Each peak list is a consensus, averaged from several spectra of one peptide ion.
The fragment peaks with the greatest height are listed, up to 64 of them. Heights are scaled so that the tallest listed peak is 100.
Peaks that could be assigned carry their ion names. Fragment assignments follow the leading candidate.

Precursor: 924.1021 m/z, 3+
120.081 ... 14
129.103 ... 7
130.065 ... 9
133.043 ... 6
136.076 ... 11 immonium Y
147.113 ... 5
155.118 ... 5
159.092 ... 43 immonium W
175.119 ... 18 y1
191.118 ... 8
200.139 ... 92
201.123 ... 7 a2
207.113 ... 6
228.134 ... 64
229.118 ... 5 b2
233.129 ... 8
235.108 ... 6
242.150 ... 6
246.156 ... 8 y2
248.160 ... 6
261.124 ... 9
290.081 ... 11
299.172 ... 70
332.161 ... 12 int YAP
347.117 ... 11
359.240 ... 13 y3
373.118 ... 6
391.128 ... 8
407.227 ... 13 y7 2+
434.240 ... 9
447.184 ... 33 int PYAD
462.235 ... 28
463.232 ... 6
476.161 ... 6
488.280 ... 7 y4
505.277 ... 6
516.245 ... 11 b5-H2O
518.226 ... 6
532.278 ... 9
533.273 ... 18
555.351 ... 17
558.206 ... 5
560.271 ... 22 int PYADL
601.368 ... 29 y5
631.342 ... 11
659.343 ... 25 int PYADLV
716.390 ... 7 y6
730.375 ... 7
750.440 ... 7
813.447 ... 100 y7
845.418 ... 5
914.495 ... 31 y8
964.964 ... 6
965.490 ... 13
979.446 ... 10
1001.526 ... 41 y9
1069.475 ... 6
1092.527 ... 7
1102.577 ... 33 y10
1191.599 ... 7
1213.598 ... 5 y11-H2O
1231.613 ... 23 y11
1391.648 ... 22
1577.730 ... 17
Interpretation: (+58.01)-GLAYAPYADLVWC(+58.01)ETSTPDLELAR
Confidence: firm, 99%
Mods: carboxymethylation on the N-terminus and carboxymethylation on C13
Calculated mass: 2769.2844 Da
Share of listed intensity explained: 46%
Bond coverage: 12 of 23

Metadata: The sample comes from Escherichia coli. Fragmentation was carried out by HCD.